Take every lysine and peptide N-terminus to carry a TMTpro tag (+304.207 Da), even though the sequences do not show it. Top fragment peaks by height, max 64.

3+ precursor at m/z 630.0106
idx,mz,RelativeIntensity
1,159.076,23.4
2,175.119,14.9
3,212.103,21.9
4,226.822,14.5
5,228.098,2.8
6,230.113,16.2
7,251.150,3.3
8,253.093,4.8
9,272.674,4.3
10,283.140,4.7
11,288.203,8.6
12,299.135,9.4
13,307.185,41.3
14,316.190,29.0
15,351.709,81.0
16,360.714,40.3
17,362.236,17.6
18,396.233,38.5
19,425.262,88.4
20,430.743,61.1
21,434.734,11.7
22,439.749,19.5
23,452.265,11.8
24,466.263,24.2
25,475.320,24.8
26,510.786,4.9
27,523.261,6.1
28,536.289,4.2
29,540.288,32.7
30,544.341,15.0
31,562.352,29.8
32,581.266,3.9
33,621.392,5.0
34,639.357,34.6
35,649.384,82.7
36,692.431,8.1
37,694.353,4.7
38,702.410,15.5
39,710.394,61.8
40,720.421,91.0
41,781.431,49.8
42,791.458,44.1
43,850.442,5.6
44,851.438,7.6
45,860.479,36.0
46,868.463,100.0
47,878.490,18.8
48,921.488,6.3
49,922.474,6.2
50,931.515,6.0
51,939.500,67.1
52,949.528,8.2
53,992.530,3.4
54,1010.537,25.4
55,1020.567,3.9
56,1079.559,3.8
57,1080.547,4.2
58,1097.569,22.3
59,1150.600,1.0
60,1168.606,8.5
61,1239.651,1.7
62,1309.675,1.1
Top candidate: GLSSAASAASAAVDHIR (confident)
PTMs: only the fixed ones
Chemical formula: C73[13C]7H135N23[15N]2O27
Calculated monoisotopic mass: 1887.0135 Da
Precursor mass error: -1.9 ppm
Intensity explained: 72%
Bonds covered: 16 of 16
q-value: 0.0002
From protein: Malate dehydrogenase (mdh, P61973)
Residues: 245-261
Observed mass: 1887.010 Da
Peak identities: {"y1 +R": 175.119, "y2 +I": 288.203, "y3 +H": 425.262, "y4 +D": 540.288, "y5 +V": 639.357, "y6 +A": 710.394, "y7 +A": 781.431, "y8 +S": 868.463, "y8^2+": 434.734, "y9 +A": 939.500, "y10 +A": 1010.537, "y11 +S": 1097.569, "y12 +A": 1168.606, "y13 +A": 1239.651, "b1 +G": 362.236, "b2 +L": 475.320, "b3 +S": 562.352, "b4 +S": 649.384, "b5 +A": 720.421, "b6 +A": 791.458, "b7 +S": 878.490, "b8 +A": 949.528, "b9 +A": 1020.567, "y4-NH3": 523.261, "y8-NH3": 851.438, "y9-H2O": 921.488, "y9-NH3": 922.474, "y10-H2O": 992.530, "y11-H2O": 1079.559, "y11-NH3": 1080.547, "y12-H2O": 1150.600, "b3-H2O": 544.341, "b5-H2O": 702.410, "b7-H2O": 860.479, "b8-H2O": 931.515, "a4": 621.392, "a5": 692.431, "int SA": 159.076, "int SAA-H2O": 212.103, "int SAA": 230.113, "int HI": 251.150, "int DH": 253.093}

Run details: The sample derives from Bdellovibrio bacteriovorus HD100. Sample details: strain: HD100 and K-12 MG1655; material: cell pellet; genotype: wild type; medium: Ca/HEPES buffer. Peptides were produced with trypsin as the protease. Analysis was carried out on Orbitrap Fusion Lumos.